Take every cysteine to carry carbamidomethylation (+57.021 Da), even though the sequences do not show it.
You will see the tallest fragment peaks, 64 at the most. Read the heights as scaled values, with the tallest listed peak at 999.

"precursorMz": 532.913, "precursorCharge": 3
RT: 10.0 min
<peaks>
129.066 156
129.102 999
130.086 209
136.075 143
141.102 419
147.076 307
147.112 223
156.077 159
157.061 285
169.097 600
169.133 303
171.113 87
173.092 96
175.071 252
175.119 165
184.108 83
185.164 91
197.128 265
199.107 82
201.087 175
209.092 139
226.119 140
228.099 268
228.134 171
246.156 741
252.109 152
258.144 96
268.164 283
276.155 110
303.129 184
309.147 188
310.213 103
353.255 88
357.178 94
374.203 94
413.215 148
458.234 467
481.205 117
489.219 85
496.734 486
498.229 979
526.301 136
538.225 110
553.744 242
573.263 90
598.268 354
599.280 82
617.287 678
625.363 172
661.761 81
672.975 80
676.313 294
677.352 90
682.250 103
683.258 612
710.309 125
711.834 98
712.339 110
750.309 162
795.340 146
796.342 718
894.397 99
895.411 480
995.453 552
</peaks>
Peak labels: 147.076 is a2; 157.061 is b2-H2O; 175.071 is b2; 175.119 is y1; 228.099 is b3-H2O; 228.134 is AGV internal; 246.156 is y2; 303.129 is b4; 357.178 is GVAE internal; 458.234 is y4; 489.219 is y9-H2O^2+; 498.229 is y9^2+; 538.225 is PTSHD internal; 553.744 is y10-H2O^2+; 573.263 is y5; 598.268 is y11^2+; 676.313 is y13^2+; 711.834 is y14^2+; 712.339 is y14^2+ isotope; 995.453 is y9
Peptide: SSAGVAEPTSHDPDAR
How sure: 99%
Calculated mass: 1595.7176 Da
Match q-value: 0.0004
Precursor neutral mass: 1595.717 Da
Residues whose order the peaks leave open: A6-E7, P8-H11, P13-D14

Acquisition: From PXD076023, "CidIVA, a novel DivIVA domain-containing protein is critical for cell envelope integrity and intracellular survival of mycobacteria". Sample details: organism: Mycobacterium smegmatis; material: cell lysate immunoprecipitate; treatment: anti-FLAG pull-down; time: 12 h growth. Protease: trypsin. The spectra come from orbitrap, and fragmentation was by HCD.